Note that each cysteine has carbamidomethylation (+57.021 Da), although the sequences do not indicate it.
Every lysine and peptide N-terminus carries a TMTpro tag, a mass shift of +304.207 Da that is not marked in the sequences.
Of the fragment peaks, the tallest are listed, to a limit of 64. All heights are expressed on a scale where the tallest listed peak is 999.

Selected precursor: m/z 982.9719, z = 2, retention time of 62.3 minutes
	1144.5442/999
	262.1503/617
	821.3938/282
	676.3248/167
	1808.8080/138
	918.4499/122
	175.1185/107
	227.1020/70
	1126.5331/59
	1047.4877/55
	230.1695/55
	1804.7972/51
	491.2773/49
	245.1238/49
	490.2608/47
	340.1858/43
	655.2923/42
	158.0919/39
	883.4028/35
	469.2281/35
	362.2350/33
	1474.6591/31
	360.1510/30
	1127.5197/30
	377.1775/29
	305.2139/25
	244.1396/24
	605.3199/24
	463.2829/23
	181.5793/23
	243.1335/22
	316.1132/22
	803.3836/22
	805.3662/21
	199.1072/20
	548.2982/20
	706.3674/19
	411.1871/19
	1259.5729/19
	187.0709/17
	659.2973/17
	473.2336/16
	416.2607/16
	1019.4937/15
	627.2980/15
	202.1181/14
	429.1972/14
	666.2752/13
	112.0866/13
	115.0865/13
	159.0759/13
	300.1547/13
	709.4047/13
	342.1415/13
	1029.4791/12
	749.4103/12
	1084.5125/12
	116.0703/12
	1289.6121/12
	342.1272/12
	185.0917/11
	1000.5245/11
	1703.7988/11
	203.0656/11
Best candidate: GEGGTDPELEGELDSR
ID confidence: near certain, 99%
Modifications: only the fixed ones
Chemical formula: C74[13C]7H130N20[15N]2O34
Precursor mass error: -0.1 ppm
Bond coverage: 14 of 15
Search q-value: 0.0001
Protein's organism: Mus musculus
Stretches of unproven order: G11-E12
Assignments: R-NH3 immonium 112.0866, y(1)-NH3 158.0919, GT internal 159.0759, y(1) 175.1185, EG internal 187.0709, PE-CO internal 199.1072, DS internal 203.0656, PE internal 227.1020, EL internal 243.1335, y(2)-H2O 244.1396, y(2)-NH3 245.1238, y(2) 262.1503, LEG internal 300.1547, tag ion 305.2139, EGE internal 316.1132, PEL internal 340.1858, DPE internal 342.1272, y(3)-NH3 360.1510, b(1) 362.2350, y(3) 377.1775, ELEG internal 429.1972, a(2) 463.2829, PELE internal 469.2281, y(4)-NH3 473.2336, y(4) 490.2608, b(2) 491.2773, b(3) 548.2982, b(4) 605.3199, PELEGE internal 655.2923, y(6)-NH3 659.2973, y(6) 676.3248, b(5) 706.3674, b(6)-H2O 803.3836, y(7) 805.3662, b(6) 821.3938, b(7) 918.4499, a(8) 1019.4937, b(8)-H2O 1029.4791, b(8) 1047.4877, y(10)-H2O 1126.5331, y(10)-NH3 1127.5197, y(10) 1144.5442, y(11) 1259.5729, b(10) 1289.6121, y(14) 1474.6591, b(14) 1703.7988

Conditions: The sample was sourced from Mus musculus. Sample conditions: material: chondrocytes; extract: total protein (unenriched); fraction: 10. The digesting enzyme was trypsin. The measurements were made on Orbitrap Fusion Lumos.